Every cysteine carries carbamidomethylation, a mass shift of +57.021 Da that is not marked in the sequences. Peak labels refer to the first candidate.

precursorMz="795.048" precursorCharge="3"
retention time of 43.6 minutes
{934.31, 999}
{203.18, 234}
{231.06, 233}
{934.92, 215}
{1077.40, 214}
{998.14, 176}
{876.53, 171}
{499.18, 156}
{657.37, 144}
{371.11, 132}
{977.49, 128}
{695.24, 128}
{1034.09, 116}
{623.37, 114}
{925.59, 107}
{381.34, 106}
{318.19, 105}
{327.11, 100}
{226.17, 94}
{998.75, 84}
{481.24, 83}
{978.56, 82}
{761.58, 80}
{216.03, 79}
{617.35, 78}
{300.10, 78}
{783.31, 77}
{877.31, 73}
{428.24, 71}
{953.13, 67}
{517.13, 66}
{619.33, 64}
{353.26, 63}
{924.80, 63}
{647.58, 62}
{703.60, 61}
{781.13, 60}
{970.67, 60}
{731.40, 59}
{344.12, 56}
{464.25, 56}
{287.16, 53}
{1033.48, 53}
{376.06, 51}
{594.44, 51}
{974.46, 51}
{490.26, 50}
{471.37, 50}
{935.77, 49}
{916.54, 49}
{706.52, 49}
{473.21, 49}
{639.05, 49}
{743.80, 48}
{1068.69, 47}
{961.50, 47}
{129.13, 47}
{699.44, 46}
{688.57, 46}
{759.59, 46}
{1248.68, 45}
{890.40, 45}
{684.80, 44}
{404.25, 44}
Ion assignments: 404.25 y4, 381.34 y8++, 876.53 y9 +N[Deamidated], 977.49 y10 +T, 1248.68 y13 +SAI, 934.31 y18++, 623.37 y18+++, 998.14 y20++ +GA, 1077.40 y22++ +SA, 231.06 b2 +TE, 318.19 b3 +S, 517.13 b6 +AGA, 129.13 y1-H2O, 371.11 b4-H2O, 428.24 b5-H2O, 499.18 b6-H2O, 203.18 a2, 978.56 y10 13C
First choice: TESAGAPQTYESAITN[Deamidated]GKGDSIGK, probability 90%
Mods: deamidation on N16
Share of listed intensity explained: 50%
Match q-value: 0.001
Neutral mass: 2382.122 Da
Stretches of unproven order: T1-E2, G5-A6, P7-E11, S12-I14, G17-D20, S21-K24

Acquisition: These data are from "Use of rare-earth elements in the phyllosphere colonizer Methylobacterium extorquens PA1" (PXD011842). Organism(s): Methylorubrum extorquens PA1. Recorded for this sample: strain: PA1; material: bacterial cells; setting: in planta (Arabidopsis thaliana phyllosphere). enzyme=trypsin. Spectra from Orbitrap Fusion, fragmentation method HCD. Fragment tolerance: 0.5 m/z.